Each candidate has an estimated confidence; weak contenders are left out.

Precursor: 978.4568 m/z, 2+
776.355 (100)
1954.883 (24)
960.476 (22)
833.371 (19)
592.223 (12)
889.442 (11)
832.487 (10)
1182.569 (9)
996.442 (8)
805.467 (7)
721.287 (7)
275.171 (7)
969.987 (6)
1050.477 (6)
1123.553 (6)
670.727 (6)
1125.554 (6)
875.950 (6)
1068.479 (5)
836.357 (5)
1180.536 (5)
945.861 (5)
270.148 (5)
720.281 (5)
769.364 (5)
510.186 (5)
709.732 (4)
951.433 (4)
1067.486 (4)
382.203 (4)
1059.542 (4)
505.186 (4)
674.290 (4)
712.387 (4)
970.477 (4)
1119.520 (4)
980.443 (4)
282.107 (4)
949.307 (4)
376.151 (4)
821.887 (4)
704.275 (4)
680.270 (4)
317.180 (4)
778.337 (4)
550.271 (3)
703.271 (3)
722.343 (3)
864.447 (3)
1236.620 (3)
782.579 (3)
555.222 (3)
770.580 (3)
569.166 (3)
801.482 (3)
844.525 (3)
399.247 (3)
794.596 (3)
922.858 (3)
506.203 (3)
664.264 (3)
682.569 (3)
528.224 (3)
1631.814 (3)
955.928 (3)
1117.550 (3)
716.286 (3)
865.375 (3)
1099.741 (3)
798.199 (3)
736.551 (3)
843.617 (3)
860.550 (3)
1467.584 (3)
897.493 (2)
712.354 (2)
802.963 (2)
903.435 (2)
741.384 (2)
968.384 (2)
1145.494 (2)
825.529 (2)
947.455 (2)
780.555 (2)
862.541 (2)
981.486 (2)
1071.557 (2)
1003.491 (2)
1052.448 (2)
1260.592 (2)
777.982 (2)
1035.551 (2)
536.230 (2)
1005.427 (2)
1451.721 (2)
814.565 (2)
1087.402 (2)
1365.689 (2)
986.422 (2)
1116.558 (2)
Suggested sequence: VEM[Oxidation]ESQIYAIPEDIM[Oxidation]R, probability 99%
Elemental formula: C83H134N20O30S2 | Theoretical neutral mass: 1954.9016 Da | Precursor error: -1.3 ppm | Matched intensity: 43% | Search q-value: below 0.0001 | Protein's organism: Bos taurus | Order not shown by the fragments: V1-M3, P11-E12, D13-R16
Assigned peaks: {"b3": 376.151, "b4": 505.186, "b5-64": 528.224, "y4": 550.271, "b5": 592.223, "b6-17": 703.271, "y6-64": 712.354, "b6": 720.281, "b7-64": 769.364, "y6": 776.355, "b7": 833.371, "y7": 889.442, "y8": 960.476, "b8": 996.442, "y9-64": 1059.542, "b9": 1067.486, "y9": 1123.553, "b10": 1180.536, "y10": 1236.620, "b11-17": 1260.592, "y12": 1451.721}

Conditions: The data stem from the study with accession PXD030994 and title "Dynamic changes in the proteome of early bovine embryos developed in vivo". The sample analysed here came from Bos taurus. Embryo pools lysed, reduced, alkylated and Trypsin/LysC digested with PreOmics iST kit; one embryo-equivalent (~300 ng) on Aurora C18 nanoLC column, 120 min gradient, timsTOF Pro DDA-PASEF; spectral counting quantification. Digested with trypsin. The peptides were measured on timsTOF Pro.